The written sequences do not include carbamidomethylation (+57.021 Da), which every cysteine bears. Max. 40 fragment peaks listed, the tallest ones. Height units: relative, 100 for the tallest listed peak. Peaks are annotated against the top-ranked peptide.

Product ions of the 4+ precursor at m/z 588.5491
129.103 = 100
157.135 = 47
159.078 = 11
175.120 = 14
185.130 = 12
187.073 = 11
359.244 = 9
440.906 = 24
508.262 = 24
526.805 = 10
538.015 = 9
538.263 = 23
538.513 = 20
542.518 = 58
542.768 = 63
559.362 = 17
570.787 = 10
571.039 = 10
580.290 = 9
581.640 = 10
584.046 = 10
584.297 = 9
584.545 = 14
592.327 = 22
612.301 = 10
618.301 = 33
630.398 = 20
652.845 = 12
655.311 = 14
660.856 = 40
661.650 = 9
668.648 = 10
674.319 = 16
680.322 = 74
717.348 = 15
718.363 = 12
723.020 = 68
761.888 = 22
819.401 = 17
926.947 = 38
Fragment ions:
ion	m/z
y19 3+	680.322
y20 3+	723.020
y20 4+ isotope	542.768
y20 4+	542.518
a2	157.135
y11 2+	660.856
y17 2+	926.947
y17 3+	618.301
y11 3+	440.906
y13 3+	508.262
y13 2+	761.888
y10 2+	592.327
y6	630.398
y14 2+	819.401
y5	559.362
precursor-NH3 4+ isotope	584.545
y1	175.120
b2	185.130
int(GT)	159.078
int(GE)	187.073
y21 4+ isotope	571.039
precursor-H2O 4+	584.046
y9 2+	526.805
y21 4+	570.787
y3	359.244
y15 3+	580.290
precursor-NH3 4+	584.297
Ranked matches:
- ALKGEGGTDSDHMRHEASLAIR: high
Modified residues: none
Theoretical neutral mass: 2350.1448 Da
Matched intensity: 73%
Cleavages seen: 14 of 21
Species: Homo sapiens
Neutral mass: 2350.167 Da

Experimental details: Sample organism: Homo sapiens. Digestion of the proteins employed trypsin. The spectra were recorded with HCD fragmentation.